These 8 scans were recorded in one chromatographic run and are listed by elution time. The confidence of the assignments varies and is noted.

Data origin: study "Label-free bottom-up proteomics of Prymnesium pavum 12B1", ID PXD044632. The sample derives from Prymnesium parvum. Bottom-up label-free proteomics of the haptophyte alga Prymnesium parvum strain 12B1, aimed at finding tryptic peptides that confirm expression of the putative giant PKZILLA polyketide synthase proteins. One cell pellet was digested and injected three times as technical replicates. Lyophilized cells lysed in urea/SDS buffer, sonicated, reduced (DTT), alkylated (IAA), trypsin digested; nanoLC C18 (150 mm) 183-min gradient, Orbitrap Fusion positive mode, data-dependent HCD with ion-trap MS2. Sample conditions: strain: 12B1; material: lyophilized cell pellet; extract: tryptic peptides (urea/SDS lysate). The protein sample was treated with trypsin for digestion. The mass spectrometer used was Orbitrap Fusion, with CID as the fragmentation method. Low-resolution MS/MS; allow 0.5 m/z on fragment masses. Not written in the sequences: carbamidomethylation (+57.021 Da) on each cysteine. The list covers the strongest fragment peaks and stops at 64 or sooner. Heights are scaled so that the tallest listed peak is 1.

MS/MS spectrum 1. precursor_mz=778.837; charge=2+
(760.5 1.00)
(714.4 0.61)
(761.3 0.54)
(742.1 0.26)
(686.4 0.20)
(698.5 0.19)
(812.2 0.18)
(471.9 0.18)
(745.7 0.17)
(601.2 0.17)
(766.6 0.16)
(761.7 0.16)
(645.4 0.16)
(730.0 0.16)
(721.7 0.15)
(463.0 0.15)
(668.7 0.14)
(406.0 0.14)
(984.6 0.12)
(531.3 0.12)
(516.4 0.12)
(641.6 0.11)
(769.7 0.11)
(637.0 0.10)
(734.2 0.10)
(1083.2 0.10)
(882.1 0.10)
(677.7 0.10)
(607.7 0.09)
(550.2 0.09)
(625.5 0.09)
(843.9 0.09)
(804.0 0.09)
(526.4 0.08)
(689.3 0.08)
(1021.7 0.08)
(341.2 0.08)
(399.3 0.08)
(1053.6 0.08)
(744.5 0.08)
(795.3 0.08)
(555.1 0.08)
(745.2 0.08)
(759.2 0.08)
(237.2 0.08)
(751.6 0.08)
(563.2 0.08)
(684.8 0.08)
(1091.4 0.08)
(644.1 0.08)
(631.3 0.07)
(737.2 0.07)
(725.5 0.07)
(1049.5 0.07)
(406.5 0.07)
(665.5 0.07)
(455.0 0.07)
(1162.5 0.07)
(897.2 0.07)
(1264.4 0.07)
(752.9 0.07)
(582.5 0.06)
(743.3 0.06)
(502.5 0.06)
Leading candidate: GHAECEQPNASTQK, 0.45
Fragment ions:
(760.5 1.00) none
(714.4 0.61) none
(761.3 0.54) none
(742.1 0.26) none
(686.4 0.20) none
(698.5 0.19) none
(812.2 0.18) b7+
(471.9 0.18) none
(745.7 0.17) none
(601.2 0.17) none
(766.6 0.16) none
(761.7 0.16) none
(645.4 0.16) none
(730.0 0.16) none
(721.7 0.15) none
(463.0 0.15) y4+
(668.7 0.14) none
(406.0 0.14) none
(984.6 0.12) none
(531.3 0.12) none
(516.4 0.12) none
(641.6 0.11) none
(769.7 0.11) prec-H2O++
(637.0 0.10) none
(734.2 0.10) none
(1083.2 0.10) none
(882.1 0.10) none
(677.7 0.10) none
(607.7 0.09) none
(550.2 0.09) none
(625.5 0.09) none
(843.9 0.09) none
(804.0 0.09) none
(526.4 0.08) none
(689.3 0.08) none
(1021.7 0.08) none
(341.2 0.08) none
(399.3 0.08) none
(1053.6 0.08) none
(744.5 0.08) none
(795.3 0.08) b7-NH3+
(555.1 0.08) b5+
(745.2 0.08) y7+
(759.2 0.08) none
(237.2 0.08) none
(751.6 0.08) none
(563.2 0.08) none
(684.8 0.08) none
(1091.4 0.08) none
(644.1 0.08) none
(631.3 0.07) y6-NH3+
(737.2 0.07) none
(725.5 0.07) none
(1049.5 0.07) none
(406.5 0.07) none
(665.5 0.07) none
(455.0 0.07) none
(1162.5 0.07) y10+
(897.2 0.07) none
(1264.4 0.07) b12-H2O+
(752.9 0.07) none
(582.5 0.06) none
(743.3 0.06) none
(502.5 0.06) none

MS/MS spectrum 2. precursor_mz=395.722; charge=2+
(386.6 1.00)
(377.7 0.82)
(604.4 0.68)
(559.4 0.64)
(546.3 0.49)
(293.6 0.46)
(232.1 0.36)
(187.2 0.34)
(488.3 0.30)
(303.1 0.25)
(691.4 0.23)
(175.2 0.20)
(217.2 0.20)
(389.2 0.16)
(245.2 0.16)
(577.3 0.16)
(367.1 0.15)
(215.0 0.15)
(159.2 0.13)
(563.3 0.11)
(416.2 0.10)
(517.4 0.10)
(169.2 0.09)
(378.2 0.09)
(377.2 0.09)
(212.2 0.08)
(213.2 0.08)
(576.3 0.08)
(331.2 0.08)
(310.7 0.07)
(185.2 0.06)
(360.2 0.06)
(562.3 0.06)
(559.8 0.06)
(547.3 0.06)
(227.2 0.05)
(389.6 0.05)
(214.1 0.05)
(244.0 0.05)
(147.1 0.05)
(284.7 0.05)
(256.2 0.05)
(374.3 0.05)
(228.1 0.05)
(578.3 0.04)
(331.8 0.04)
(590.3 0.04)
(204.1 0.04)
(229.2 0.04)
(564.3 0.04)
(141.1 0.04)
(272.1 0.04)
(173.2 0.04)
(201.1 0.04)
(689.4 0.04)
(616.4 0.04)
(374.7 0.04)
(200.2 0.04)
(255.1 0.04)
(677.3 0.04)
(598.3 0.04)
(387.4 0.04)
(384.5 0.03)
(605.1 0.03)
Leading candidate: VSSTLQR, 0.95
Bonds covered: 6 of 6; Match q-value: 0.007
Fragment ions:
(386.6 1.00) prec-H2O++
(377.7 0.82) none
(604.4 0.68) y5+
(559.4 0.64) none
(546.3 0.49) none
(293.6 0.46) none
(232.1 0.36) none
(187.2 0.34) b2+
(488.3 0.30) b5+
(303.1 0.25) y2+
(691.4 0.23) y6+
(175.2 0.20) y1+
(217.2 0.20) none
(389.2 0.16) none
(245.2 0.16) none
(577.3 0.16) none
(367.1 0.15) none
(215.0 0.15) none
(159.2 0.13) a2+
(563.3 0.11) none
(416.2 0.10) y3+
(517.4 0.10) y4+
(169.2 0.09) b2-H2O+
(378.2 0.09) none
(377.2 0.09) none
(212.2 0.08) none
(213.2 0.08) none
(576.3 0.08) none
(331.2 0.08) none
(310.7 0.07) none
(185.2 0.06) none
(360.2 0.06) none
(562.3 0.06) none
(559.8 0.06) none
(547.3 0.06) none
(227.2 0.05) none
(389.6 0.05) none
(214.1 0.05) none
(244.0 0.05) none
(147.1 0.05) none
(284.7 0.05) none
(256.2 0.05) b3-H2O+
(374.3 0.05) none
(228.1 0.05) none
(578.3 0.04) none
(331.8 0.04) none
(590.3 0.04) none
(204.1 0.04) none
(229.2 0.04) none
(564.3 0.04) none
(141.1 0.04) none
(272.1 0.04) none
(173.2 0.04) none
(201.1 0.04) none
(689.4 0.04) none
(616.4 0.04) b6+
(374.7 0.04) none
(200.2 0.04) none
(255.1 0.04) none
(677.3 0.04) none
(598.3 0.04) b6-H2O+
(387.4 0.04) none
(384.5 0.03) none
(605.1 0.03) none

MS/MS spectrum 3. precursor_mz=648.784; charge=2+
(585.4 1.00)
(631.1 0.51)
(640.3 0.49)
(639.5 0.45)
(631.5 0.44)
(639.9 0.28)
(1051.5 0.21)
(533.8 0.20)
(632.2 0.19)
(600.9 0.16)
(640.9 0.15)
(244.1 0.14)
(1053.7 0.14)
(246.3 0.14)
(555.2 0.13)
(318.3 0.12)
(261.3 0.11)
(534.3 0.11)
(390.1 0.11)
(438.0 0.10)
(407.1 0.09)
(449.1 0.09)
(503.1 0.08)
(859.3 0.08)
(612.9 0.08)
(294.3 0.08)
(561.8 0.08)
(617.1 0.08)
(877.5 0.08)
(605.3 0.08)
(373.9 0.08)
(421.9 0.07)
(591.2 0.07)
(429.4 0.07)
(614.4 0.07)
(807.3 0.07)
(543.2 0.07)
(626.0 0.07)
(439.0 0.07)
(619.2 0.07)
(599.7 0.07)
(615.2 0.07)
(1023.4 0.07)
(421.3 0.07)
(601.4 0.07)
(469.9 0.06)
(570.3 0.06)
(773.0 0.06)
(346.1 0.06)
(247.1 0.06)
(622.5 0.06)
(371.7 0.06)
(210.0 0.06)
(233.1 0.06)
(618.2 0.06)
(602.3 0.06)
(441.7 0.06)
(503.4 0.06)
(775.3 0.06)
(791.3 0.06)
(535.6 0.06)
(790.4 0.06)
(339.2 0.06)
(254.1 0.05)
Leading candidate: DEERAGDETFK, 0.35
Fragment ions:
(585.4 1.00) none
(631.1 0.51) none
(640.3 0.49) none
(639.5 0.45) y5+
(631.5 0.44) none
(639.9 0.28) prec-H2O++
(1051.5 0.21) none
(533.8 0.20) none
(632.2 0.19) none
(600.9 0.16) none
(640.9 0.15) none
(244.1 0.14) none
(1053.7 0.14) none
(246.3 0.14) none
(555.2 0.13) none
(318.3 0.12) none
(261.3 0.11) none
(534.3 0.11) none
(390.1 0.11) none
(438.0 0.10) none
(407.1 0.09) none
(449.1 0.09) none
(503.1 0.08) none
(859.3 0.08) none
(612.9 0.08) none
(294.3 0.08) y2+
(561.8 0.08) none
(617.1 0.08) none
(877.5 0.08) none
(605.3 0.08) none
(373.9 0.08) b3+
(421.9 0.07) none
(591.2 0.07) none
(429.4 0.07) none
(614.4 0.07) none
(807.3 0.07) none
(543.2 0.07) none
(626.0 0.07) none
(439.0 0.07) none
(619.2 0.07) none
(599.7 0.07) none
(615.2 0.07) none
(1023.4 0.07) none
(421.3 0.07) none
(601.4 0.07) b5+
(469.9 0.06) none
(570.3 0.06) none
(773.0 0.06) none
(346.1 0.06) a3+
(247.1 0.06) none
(622.5 0.06) none
(371.7 0.06) none
(210.0 0.06) none
(233.1 0.06) none
(618.2 0.06) none
(602.3 0.06) none
(441.7 0.06) none
(503.4 0.06) none
(775.3 0.06) none
(791.3 0.06) none
(535.6 0.06) none
(790.4 0.06) none
(339.2 0.06) none
(254.1 0.05) none

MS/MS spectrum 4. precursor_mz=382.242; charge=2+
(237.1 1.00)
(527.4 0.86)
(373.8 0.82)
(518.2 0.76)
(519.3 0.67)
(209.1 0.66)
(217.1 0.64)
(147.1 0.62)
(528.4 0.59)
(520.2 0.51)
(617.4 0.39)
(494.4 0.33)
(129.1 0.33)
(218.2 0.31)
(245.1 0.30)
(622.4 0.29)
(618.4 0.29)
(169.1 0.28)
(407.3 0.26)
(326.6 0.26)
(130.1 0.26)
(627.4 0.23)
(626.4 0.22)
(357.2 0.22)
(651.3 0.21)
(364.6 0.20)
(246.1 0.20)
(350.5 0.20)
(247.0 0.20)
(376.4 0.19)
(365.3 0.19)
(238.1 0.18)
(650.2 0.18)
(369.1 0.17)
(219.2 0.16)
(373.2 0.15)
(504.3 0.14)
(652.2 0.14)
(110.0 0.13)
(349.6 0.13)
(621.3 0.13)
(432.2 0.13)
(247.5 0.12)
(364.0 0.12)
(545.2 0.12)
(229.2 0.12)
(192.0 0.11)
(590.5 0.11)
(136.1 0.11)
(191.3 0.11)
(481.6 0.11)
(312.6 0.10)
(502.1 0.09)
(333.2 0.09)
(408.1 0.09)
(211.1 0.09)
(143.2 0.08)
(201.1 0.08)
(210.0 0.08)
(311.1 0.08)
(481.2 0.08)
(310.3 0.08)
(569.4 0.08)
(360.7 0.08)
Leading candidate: HVGIPIK, 0.70
Fragment ions:
(237.1 1.00) b2+
(527.4 0.86) y5+
(373.8 0.82) none
(518.2 0.76) none
(519.3 0.67) none
(209.1 0.66) a2+
(217.1 0.64) none
(147.1 0.62) y1+
(528.4 0.59) none
(520.2 0.51) none
(617.4 0.39) b6+
(494.4 0.33) none
(129.1 0.33) y1-H2O+
(218.2 0.31) none
(245.1 0.30) none
(622.4 0.29) none
(618.4 0.29) none
(169.1 0.28) none
(407.3 0.26) b4+
(326.6 0.26) none
(130.1 0.26) none
(627.4 0.23) none
(626.4 0.22) y6+
(357.2 0.22) y3+
(651.3 0.21) none
(364.6 0.20) none
(246.1 0.20) none
(350.5 0.20) none
(247.0 0.20) none
(376.4 0.19) none
(365.3 0.19) none
(238.1 0.18) none
(650.2 0.18) none
(369.1 0.17) none
(219.2 0.16) none
(373.2 0.15) prec-H2O++
(504.3 0.14) b5+
(652.2 0.14) none
(110.0 0.13) none
(349.6 0.13) none
(621.3 0.13) none
(432.2 0.13) none
(247.5 0.12) none
(364.0 0.12) none
(545.2 0.12) none
(229.2 0.12) none
(192.0 0.11) none
(590.5 0.11) none
(136.1 0.11) none
(191.3 0.11) none
(481.6 0.11) none
(312.6 0.10) none
(502.1 0.09) none
(333.2 0.09) none
(408.1 0.09) b4+ M+1
(211.1 0.09) none
(143.2 0.08) none
(201.1 0.08) none
(210.0 0.08) none
(311.1 0.08) none
(481.2 0.08) none
(310.3 0.08) none
(569.4 0.08) none
(360.7 0.08) none

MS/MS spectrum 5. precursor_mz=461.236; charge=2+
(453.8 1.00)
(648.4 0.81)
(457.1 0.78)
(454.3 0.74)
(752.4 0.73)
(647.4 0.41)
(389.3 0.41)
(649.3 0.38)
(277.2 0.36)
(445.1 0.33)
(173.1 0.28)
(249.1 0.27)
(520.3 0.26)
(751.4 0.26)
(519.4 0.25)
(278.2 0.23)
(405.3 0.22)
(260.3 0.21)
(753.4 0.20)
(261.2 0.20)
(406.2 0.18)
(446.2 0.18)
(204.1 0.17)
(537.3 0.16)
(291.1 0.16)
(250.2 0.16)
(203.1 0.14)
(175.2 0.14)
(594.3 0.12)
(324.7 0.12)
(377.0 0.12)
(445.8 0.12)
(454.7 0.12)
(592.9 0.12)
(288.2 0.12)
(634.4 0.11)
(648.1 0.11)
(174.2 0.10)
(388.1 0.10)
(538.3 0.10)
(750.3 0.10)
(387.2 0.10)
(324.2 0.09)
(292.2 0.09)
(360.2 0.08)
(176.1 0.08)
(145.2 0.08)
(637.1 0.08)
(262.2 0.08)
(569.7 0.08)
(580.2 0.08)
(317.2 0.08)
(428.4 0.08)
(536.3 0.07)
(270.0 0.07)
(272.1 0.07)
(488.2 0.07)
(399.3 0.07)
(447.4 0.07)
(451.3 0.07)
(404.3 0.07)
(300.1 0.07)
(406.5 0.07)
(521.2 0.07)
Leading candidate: no confident match

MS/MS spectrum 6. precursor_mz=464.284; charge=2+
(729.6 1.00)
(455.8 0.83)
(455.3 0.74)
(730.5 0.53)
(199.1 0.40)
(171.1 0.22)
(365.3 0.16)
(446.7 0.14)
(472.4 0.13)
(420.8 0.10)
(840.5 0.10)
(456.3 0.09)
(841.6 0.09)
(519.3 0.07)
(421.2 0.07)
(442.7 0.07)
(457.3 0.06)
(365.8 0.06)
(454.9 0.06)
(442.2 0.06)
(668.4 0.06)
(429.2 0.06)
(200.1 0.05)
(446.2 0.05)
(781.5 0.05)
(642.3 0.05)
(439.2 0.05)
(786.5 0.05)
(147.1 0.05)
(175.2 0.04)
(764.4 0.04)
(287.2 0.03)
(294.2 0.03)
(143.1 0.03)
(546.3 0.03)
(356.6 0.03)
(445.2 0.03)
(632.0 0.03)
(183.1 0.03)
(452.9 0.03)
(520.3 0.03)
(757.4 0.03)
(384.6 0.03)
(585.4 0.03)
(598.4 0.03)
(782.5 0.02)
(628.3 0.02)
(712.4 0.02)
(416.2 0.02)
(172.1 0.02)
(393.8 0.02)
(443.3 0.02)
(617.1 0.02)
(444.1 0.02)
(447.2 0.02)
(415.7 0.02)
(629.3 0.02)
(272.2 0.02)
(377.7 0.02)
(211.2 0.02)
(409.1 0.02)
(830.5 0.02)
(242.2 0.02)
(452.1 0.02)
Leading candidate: PTPLPFKK, 0.60
Fragment ions:
(729.6 1.00) y6+
(455.8 0.83) none
(455.3 0.74) prec-H2O++
(730.5 0.53) y6+ M+1
(199.1 0.40) b2+
(171.1 0.22) a2+
(365.3 0.16) y6++
(446.7 0.14) none
(472.4 0.13) none
(420.8 0.10) none
(840.5 0.10) none
(456.3 0.09) none
(841.6 0.09) none
(519.3 0.07) y4+
(421.2 0.07) none
(442.7 0.07) none
(457.3 0.06) none
(365.8 0.06) none
(454.9 0.06) none
(442.2 0.06) none
(668.4 0.06) none
(429.2 0.06) none
(200.1 0.05) none
(446.2 0.05) none
(781.5 0.05) b7+
(642.3 0.05) none
(439.2 0.05) none
(786.5 0.05) none
(147.1 0.05) y1+
(175.2 0.04) none
(764.4 0.04) none
(287.2 0.03) none
(294.2 0.03) none
(143.1 0.03) none
(546.3 0.03) none
(356.6 0.03) none
(445.2 0.03) none
(632.0 0.03) none
(183.1 0.03) none
(452.9 0.03) none
(520.3 0.03) y4+ M+1
(757.4 0.03) none
(384.6 0.03) none
(585.4 0.03) none
(598.4 0.03) none
(782.5 0.02) b7+ M+1
(628.3 0.02) none
(712.4 0.02) none
(416.2 0.02) none
(172.1 0.02) none
(393.8 0.02) none
(443.3 0.02) none
(617.1 0.02) none
(444.1 0.02) none
(447.2 0.02) none
(415.7 0.02) none
(629.3 0.02) none
(272.2 0.02) none
(377.7 0.02) none
(211.2 0.02) none
(409.1 0.02) none
(830.5 0.02) none
(242.2 0.02) none
(452.1 0.02) none

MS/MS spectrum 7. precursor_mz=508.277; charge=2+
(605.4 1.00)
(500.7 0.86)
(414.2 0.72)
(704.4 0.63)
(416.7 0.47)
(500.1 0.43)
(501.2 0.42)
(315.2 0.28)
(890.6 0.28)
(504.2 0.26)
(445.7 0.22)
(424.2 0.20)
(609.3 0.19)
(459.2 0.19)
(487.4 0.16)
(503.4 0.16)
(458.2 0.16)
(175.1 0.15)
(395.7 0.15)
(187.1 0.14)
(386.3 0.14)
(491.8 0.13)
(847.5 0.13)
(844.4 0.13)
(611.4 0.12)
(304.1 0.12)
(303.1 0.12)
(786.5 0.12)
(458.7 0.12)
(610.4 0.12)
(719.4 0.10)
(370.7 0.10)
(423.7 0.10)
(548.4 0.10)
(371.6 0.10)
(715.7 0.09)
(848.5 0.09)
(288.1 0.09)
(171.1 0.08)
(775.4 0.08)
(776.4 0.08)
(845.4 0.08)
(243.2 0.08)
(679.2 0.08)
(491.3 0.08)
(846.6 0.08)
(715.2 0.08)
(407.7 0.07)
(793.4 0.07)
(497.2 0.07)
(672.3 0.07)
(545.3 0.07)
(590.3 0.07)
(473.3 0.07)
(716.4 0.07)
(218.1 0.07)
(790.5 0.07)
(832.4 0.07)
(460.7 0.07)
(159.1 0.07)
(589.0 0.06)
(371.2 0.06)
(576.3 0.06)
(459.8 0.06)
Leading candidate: LGSEAAALQR, 0.65
Fragment ions:
(605.4 1.00) none
(500.7 0.86) none
(414.2 0.72) none
(704.4 0.63) none
(416.7 0.47) none
(500.1 0.43) prec-NH3++
(501.2 0.42) none
(315.2 0.28) y6++
(890.6 0.28) none
(504.2 0.26) none
(445.7 0.22) none
(424.2 0.20) none
(609.3 0.19) none
(459.2 0.19) none
(487.4 0.16) y4+
(503.4 0.16) none
(458.2 0.16) b5+
(175.1 0.15) y1+
(395.7 0.15) none
(187.1 0.14) none
(386.3 0.14) none
(491.8 0.13) none
(847.5 0.13) none
(844.4 0.13) none
(611.4 0.12) none
(304.1 0.12) none
(303.1 0.12) y2+
(786.5 0.12) none
(458.7 0.12) none
(610.4 0.12) none
(719.4 0.10) none
(370.7 0.10) none
(423.7 0.10) none
(548.4 0.10) none
(371.6 0.10) none
(715.7 0.09) none
(848.5 0.09) none
(288.1 0.09) none
(171.1 0.08) b2+
(775.4 0.08) none
(776.4 0.08) none
(845.4 0.08) none
(243.2 0.08) none
(679.2 0.08) none
(491.3 0.08) none
(846.6 0.08) none
(715.2 0.08) none
(407.7 0.07) none
(793.4 0.07) none
(497.2 0.07) none
(672.3 0.07) none
(545.3 0.07) none
(590.3 0.07) none
(473.3 0.07) none
(716.4 0.07) none
(218.1 0.07) none
(790.5 0.07) none
(832.4 0.07) none
(460.7 0.07) none
(159.1 0.07) none
(589.0 0.06) none
(371.2 0.06) none
(576.3 0.06) none
(459.8 0.06) none

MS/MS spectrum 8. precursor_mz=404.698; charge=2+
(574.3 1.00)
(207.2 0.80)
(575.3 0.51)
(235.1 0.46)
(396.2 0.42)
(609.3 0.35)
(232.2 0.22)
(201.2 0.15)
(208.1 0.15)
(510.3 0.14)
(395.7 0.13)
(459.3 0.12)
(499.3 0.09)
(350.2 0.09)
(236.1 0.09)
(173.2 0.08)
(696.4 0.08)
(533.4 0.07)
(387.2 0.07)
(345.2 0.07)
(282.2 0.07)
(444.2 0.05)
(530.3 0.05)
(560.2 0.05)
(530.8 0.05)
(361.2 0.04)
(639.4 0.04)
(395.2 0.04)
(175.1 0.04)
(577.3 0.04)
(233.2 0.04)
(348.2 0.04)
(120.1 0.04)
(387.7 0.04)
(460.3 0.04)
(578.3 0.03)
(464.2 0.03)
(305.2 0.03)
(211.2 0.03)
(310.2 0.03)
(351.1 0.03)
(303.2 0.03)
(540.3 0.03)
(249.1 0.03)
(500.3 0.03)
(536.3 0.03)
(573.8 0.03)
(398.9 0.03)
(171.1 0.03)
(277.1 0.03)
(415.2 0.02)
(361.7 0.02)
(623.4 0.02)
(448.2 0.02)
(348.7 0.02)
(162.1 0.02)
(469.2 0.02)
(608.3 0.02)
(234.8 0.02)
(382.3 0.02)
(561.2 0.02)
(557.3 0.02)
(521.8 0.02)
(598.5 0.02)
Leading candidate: SFDNLGR, 0.90
Bonds covered: 5 of 6; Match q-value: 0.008
Fragment ions:
(574.3 1.00) y5+
(207.2 0.80) a2+
(575.3 0.51) y5+ M+1
(235.1 0.46) b2+
(396.2 0.42) none
(609.3 0.35) none
(232.2 0.22) y2+
(201.2 0.15) none
(208.1 0.15) none
(510.3 0.14) none
(395.7 0.13) prec-H2O++
(459.3 0.12) y4+
(499.3 0.09) none
(350.2 0.09) b3+
(236.1 0.09) none
(173.2 0.08) none
(696.4 0.08) none
(533.4 0.07) none
(387.2 0.07) none
(345.2 0.07) y3+
(282.2 0.07) none
(444.2 0.05) none
(530.3 0.05) none
(560.2 0.05) b5-NH3+
(530.8 0.05) none
(361.2 0.04) none
(639.4 0.04) none
(395.2 0.04) none
(175.1 0.04) y1+
(577.3 0.04) b5+
(233.2 0.04) none
(348.2 0.04) none
(120.1 0.04) F immonium
(387.7 0.04) none
(460.3 0.04) y4+ M+1
(578.3 0.03) none
(464.2 0.03) b4+
(305.2 0.03) none
(211.2 0.03) none
(310.2 0.03) none
(351.1 0.03) b3+ M+1
(303.2 0.03) none
(540.3 0.03) none
(249.1 0.03) none
(500.3 0.03) none
(536.3 0.03) none
(573.8 0.03) none
(398.9 0.03) none
(171.1 0.03) none
(277.1 0.03) none
(415.2 0.02) none
(361.7 0.02) none
(623.4 0.02) none
(448.2 0.02) none
(348.7 0.02) none
(162.1 0.02) none
(469.2 0.02) none
(608.3 0.02) none
(234.8 0.02) none
(382.3 0.02) none
(561.2 0.02) b5-NH3+ M+1
(557.3 0.02) y5-NH3+
(521.8 0.02) none
(598.5 0.02) none